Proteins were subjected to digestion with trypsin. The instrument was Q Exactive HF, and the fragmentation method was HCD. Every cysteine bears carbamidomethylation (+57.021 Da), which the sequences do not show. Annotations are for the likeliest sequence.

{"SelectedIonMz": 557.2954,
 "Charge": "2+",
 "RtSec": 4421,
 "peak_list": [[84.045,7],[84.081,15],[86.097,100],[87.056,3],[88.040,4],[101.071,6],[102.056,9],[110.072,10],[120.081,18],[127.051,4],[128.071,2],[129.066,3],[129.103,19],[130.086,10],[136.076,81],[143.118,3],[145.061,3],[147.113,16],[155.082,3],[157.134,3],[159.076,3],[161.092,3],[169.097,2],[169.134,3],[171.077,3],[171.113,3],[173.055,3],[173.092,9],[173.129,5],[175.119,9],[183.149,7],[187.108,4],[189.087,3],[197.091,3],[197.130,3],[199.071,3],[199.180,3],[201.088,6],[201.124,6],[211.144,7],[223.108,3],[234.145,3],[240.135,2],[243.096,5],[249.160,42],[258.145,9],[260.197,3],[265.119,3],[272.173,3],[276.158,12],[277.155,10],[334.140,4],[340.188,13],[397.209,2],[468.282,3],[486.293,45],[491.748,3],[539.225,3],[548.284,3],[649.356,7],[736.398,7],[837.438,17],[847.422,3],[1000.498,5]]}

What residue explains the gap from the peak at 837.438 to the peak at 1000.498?
The match is tyrosine (Y): gap 163.060, residue mass 163.063.

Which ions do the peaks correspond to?
147.113,y1 +K
276.158,y2 +E
486.293,y4 +PL
649.356,y5 +Y
837.438,y7 +TS
1000.498,y8 +Y
277.155,b2 +IY
129.103,y1-H2O
130.086,y1-NH3
258.145,y2-H2O
468.282,y4-H2O
491.748,y8-H2O(2+)
249.160,a2
161.092,internal-TS-CO
171.077,internal-TS-H2O
183.149,internal-PL-CO
189.087,internal-TS
211.144,internal-PL
265.119,internal-YT
340.188,internal-PLE
84.045,imm(E-H2O)
84.081,imm(K-NH3)
86.097,imm(L/I)
102.056,imm(E)
136.076,imm(Y)

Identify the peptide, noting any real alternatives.
IYTSYPLEK
How sure: 99%

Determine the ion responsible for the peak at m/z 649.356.
The annotation at m/z 649.356 is y5, which stands for the last 5 residues (YPLEK), charge 1+.

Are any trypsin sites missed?
Count: 0.

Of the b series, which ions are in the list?
b2.